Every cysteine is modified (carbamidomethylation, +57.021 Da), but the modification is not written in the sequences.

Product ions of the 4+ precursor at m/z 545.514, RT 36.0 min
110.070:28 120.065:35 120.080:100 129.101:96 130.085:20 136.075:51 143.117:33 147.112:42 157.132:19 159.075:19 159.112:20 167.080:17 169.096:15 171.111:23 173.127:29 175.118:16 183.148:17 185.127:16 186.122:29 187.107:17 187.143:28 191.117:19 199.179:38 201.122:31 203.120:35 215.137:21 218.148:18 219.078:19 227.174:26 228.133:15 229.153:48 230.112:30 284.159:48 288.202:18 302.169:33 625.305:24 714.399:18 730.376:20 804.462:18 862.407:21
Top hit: MVGTTDDPIDSLEHHAEIAK
Probability correct: 60%
Alternatives: something unlisted (40%)
Fragment assignments:
110.070 28 imm(H)
120.065 35 unassigned
120.080 100 unassigned
129.101 96 y1-H2O
130.085 20 y1-NH3
136.075 51 unassigned
143.117 33 unassigned
147.112 42 y1
157.132 19 unassigned
159.075 19 unassigned
159.112 20 unassigned
167.080 17 unassigned
169.096 15 unassigned
171.111 23 unassigned
173.127 29 unassigned
175.118 16 unassigned
183.148 17 unassigned
185.127 16 unassigned
186.122 29 unassigned
187.107 17 unassigned
187.143 28 unassigned
191.117 19 unassigned
199.179 38 unassigned
201.122 31 y2-NH3
203.120 35 a2
215.137 21 unassigned
218.148 18 y2
219.078 19 unassigned
227.174 26 unassigned
228.133 15 unassigned
229.153 48 unassigned
230.112 30 unassigned
284.159 48 unassigned
288.202 18 unassigned
302.169 33 unassigned
625.305 24 y11^2
714.399 18 unassigned
730.376 20 y13^2
804.462 18 unassigned
862.407 21 unassigned

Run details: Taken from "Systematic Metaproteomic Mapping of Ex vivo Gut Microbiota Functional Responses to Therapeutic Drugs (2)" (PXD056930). Conditions of this sample: organism: human gut metagenome; material: feces (ex vivo cultured gut microbiota). Proteins were subjected to digestion with trypsin. Instrument used: Orbitrap Exploris 480. Fragmentation used: HCD.